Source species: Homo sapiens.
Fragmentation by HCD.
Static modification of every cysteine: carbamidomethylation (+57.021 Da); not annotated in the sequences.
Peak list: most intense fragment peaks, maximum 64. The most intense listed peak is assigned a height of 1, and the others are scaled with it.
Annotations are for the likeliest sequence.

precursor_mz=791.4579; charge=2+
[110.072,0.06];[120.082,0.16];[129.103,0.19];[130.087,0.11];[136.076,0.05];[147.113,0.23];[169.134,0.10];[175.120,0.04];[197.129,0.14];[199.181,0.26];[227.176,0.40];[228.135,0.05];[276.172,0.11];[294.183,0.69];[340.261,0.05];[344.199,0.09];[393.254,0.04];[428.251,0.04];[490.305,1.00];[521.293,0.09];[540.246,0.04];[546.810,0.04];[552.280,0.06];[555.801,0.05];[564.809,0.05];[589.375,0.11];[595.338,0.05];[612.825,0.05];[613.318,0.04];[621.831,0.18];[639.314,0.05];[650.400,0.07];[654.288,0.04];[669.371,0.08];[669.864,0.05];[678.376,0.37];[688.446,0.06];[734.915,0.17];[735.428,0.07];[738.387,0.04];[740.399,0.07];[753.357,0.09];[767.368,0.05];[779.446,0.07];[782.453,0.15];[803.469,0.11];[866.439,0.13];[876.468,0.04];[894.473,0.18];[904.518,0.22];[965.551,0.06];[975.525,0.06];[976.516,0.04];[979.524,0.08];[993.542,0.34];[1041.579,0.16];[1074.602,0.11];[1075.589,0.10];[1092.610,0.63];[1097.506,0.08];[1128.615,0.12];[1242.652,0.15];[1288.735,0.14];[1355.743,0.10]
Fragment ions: y1 (147.113); y2 (294.183); y3 (393.254); y4 (490.305); y5 (589.375); y6 (688.446); y7 (803.469); y8 (904.518); y9 (1041.579); y9^2+ (521.293); y10 (1128.615); y10^2+ (564.809); y11 (1242.652); y11^2+ (621.831); y12 (1355.743); y12^2+ (678.376); y13^2+ (734.915); b2 (227.176); b3 (340.261); b7 (779.446); b8 (894.473); b9 (993.542); b10 (1092.610); b10^2+ (546.810); b11^2+ (595.338); b12 (1288.735); y1-H2O (129.103); y1-NH3 (130.087); y2-H2O (276.172); y10-H2O^2+ (555.801); y11-H2O^2+ (612.825); y11-NH3^2+ (613.318); y12-H2O^2+ (669.371); y12-NH3^2+ (669.864); b8-H2O (876.468); b9-H2O (975.525); b9-NH3 (976.516); b10-H2O (1074.602); b10-NH3 (1075.589); a2 (199.181); a9 (965.551); precursor-H2O^2+ (782.453); int VP-CO (169.134); int VP (197.129); int LN (228.135); int PVF (344.199); int LLNS (428.251); immonium H (110.072); immonium F (120.082)
Leading candidate: ILLNSHTDVVPVFK
Confidence: firm, 99%
Modifications: none
Molecular formula: C74H120N18O20
Calculated monoisotopic mass: 1580.8926 Da
Mass error: +5.4 ppm
Share of listed intensity explained: 89%
Protein match: Aminoacylase-1 (ACY1, Q03154)
Neutral mass: 1580.901 Da
Order taken from the database: none